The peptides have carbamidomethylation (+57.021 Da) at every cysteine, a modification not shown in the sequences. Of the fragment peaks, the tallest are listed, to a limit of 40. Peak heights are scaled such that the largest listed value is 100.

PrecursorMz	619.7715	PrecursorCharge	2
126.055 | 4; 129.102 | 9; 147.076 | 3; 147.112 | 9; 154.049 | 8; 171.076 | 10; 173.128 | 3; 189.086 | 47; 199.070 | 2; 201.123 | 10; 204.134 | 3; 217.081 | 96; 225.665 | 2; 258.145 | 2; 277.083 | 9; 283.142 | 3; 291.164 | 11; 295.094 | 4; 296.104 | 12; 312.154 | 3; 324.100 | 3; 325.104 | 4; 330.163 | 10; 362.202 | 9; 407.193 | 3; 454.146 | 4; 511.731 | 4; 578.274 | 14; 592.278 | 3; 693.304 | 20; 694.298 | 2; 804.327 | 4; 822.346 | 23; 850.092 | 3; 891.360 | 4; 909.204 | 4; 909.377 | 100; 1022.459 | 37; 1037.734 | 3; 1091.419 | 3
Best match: SEISEN[Deamidated]TDASGK
Confidence in the match: 99%
Close rivals: none close
Bond coverage: 9 of 11
Protein's organism: Homo sapiens
Observed mass: 1237.528 Da
Assignments:
129.102  y_1-H2O
147.112  y_1
173.128  internal IS-CO
189.086  a_2
199.070  b_2-H2O
201.123  internal IS
204.134  y_2
217.081  b_2
291.164  y_3
312.154  b_3-H2O
330.163  b_3
362.202  y_4
511.731  y_10²⁺
578.274  y_6
693.304  y_7
804.327  y_8-H2O
822.346  y_8
891.360  y_9-H2O
909.377  y_9
1022.459  y_10

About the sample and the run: The sample material stems from Homo sapiens. Sample details: material: colorectal tissue, microdissected cells (FFPE); clinical group: normal mucosa. Proteins were digested with trypsin. Acquired with HCD fragmentation.